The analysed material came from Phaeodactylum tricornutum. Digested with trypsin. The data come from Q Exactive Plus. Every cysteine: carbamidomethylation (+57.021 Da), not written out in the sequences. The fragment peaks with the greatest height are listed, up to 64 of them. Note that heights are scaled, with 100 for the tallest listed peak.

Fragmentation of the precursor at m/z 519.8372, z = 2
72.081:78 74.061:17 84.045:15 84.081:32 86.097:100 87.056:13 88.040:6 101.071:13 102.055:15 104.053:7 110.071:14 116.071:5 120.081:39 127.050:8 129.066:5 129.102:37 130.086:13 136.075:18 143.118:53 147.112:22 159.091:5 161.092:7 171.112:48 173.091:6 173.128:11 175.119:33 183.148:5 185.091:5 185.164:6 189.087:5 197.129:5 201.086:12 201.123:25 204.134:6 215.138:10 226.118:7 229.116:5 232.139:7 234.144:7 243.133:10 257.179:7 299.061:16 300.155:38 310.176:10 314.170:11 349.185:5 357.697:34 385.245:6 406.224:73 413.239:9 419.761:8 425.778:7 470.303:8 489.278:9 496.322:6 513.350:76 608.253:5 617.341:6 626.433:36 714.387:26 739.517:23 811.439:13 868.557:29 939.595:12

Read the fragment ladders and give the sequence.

A neutral mass of 1037.660 Da follows from the precursor at m/z 519.8372 with charge 2+.

For the y series, read from the C-terminus and start from water plus a proton (19.018):
y1 175.119: +156.101 = R
y ion 513.350: +338.231 = residues left unassigned
y ion 626.433: +113.083 = L/I
y ion 739.517: +113.084 = L/I
y ion 868.557: +129.040 = E
y ion 939.595: +71.038 = A
Gap from the last y ion to MH+: 99.07 = V

The b-ion series, read from the N-terminus, with a start of 1.007 (one proton):
b2 171.112: +170.105 = a gap consistent with A + V, or G + L/I
b3 300.155: +129.043 = E
b4 413.239: +113.084 = L/I

Partial sequence: VAELL[338.231]R. I and L are not distinguished.

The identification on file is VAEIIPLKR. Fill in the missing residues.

The gap of 338.231 is PLK, calculated 338.232.
The peptide's calculated mass is 1037.660 Da.

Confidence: firm
Interpreted peaks:
immonium V	72.08
immonium E-H2O	84.05
immonium K-NH3	84.08
immonium L/I	86.10
immonium E	102.06
a2	143.12
b2	171.11
AE-CO internal	173.09
y1	175.12
AE internal	201.09
EI-CO internal	215.14
EI internal	243.13
y4²⁺	257.18
b3	300.16
AEI internal	314.17
a4	385.25
b4	413.24
y7-H2O²⁺	425.78
y8²⁺	470.30
y4-NH3	496.32
y4	513.35
y5	626.43
y6	739.52
y7	868.56
y8	939.60